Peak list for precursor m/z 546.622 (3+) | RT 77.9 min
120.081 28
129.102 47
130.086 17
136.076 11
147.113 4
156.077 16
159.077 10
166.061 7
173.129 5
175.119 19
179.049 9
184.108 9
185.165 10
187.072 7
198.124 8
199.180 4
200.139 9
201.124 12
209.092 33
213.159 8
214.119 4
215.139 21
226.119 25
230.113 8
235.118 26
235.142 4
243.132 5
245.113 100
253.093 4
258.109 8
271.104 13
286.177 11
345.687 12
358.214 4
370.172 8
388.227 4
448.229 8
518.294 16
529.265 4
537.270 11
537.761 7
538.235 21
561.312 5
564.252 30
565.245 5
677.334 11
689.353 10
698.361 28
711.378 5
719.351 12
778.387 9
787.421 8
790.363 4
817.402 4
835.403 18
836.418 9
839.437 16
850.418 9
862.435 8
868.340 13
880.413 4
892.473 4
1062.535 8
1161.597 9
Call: NKPHVNIGTIGHVDH
Chance of being right: 99%
Mods: none
Chemical formula: C71H112N24O21
Calculated mass: 1636.8434 Da
Bonds covered: 11 of 14
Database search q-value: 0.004
Order not shown by the fragments: N1-K2, P3-H4, G11-H12
Peak identities: 156.077 (y1), 226.119 (b2-NH3), 245.113 (y4-H2O++), 253.093 (y2-H2O), 271.104 (y2), 345.687 (b6++), 370.172 (y3), 448.229 (internal PHVN), 561.312 (internal PHVNI), 564.252 (y5), 677.334 (y6), 689.353 (y13-H2O++), 698.361 (y13++), 778.387 (y7), 817.402 (y8-H2O), 835.403 (y8), 1062.535 (y10), 1161.597 (y11)

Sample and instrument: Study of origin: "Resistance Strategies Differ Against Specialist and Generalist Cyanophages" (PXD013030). Conditions of this sample: organism: Synechococcus; treatment: cyanophage infection. Protein cleavage by trypsin. Recorded with HCD fragmentation (instrument: Q Exactive).